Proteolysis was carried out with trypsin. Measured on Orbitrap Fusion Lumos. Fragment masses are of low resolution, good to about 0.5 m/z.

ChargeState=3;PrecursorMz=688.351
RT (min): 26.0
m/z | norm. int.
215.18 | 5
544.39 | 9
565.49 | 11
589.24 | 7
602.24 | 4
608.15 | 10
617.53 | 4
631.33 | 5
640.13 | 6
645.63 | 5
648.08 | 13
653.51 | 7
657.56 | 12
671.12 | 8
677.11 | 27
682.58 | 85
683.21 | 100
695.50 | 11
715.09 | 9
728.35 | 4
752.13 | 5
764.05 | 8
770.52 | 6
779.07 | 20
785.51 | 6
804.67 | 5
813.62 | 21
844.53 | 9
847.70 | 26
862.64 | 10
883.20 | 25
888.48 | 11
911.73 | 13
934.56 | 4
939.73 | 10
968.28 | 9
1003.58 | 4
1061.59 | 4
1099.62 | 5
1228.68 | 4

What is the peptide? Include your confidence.
QGLAHQDRDEQQLANIAR, confident, 99%

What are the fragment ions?
544.39 is y5+, 565.49 is y14+++, 589.24 is y15+++, 657.56 is y6+ or y11++, 682.58 is precursor-H2O+++, 715.09 is y12++, 779.07 is y13++, 785.51 is y7+, 847.70 is y14++, 883.20 is y15++, 888.48 is b8-H2O+, 939.73 is y16++, 968.28 is y17++, 1003.58 is b9-H2O+

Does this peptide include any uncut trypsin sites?
Missed after R8; count 1.

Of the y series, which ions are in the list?
y5, y7, y12, y13, y14, y15, y16 and y17.

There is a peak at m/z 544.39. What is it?
The signal at m/z 544.39 corresponds to y5+, namely the last 5 residues (ANIAR), charge 1+.